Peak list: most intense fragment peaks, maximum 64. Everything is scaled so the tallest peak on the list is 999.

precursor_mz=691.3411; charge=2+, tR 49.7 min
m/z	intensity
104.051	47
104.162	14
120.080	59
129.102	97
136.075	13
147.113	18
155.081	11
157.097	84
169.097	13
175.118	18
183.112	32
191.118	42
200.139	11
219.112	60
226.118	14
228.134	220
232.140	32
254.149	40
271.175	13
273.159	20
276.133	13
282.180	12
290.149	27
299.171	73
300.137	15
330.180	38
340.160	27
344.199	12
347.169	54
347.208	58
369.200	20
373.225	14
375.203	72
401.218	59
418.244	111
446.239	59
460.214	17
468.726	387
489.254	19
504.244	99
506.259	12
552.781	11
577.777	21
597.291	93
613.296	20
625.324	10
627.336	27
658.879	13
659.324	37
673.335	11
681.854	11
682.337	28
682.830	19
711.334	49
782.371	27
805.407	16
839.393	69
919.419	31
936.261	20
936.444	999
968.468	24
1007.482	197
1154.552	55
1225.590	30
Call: GVAFAPGANPMHGR [very high]
Mods: none
Monoisotopic mass: 1380.6721 Da
Explained intensity: 83%
Peak identities:
m/z 104.051: immonium M
m/z 120.080: immonium F
m/z 129.102: a2
m/z 155.081: int(PG)
m/z 157.097: b2
m/z 169.097: int(AP)
m/z 175.118: y1
m/z 191.118: int(AF-CO)
m/z 200.139: a3
m/z 219.112: int(AF)
m/z 226.118: int(APG)
m/z 228.134: b3
m/z 232.140: y2
m/z 290.149: int(AFA)
m/z 340.160: int(PGAN)
m/z 347.208: a4
m/z 369.200: y3
m/z 375.203: b4
m/z 418.244: a5
m/z 446.239: b5
m/z 460.214: y9-NH3++
m/z 468.726: y9++
m/z 504.244: y10++
m/z 577.777: y11++
m/z 597.291: y5
m/z 613.296: y12++
m/z 682.337: precursor-H2O++
m/z 682.830: precursor-NH3++
m/z 711.334: y6
m/z 782.371: y7
m/z 839.393: y8
m/z 919.419: y9-NH3
m/z 936.444: y9
m/z 1007.482: y10
m/z 1154.552: y11
m/z 1225.590: y12
Likely interfering peptide: MPALYIADGHHR, charge 2, m/z 690.84; its peaks: b3 300.137, y4 506.259, y7 805.407, y8 968.468

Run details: Digestion enzyme: trypsin. For these measurements the instrument was Orbitrap Exploris 480 and fragmentation was done by HCD.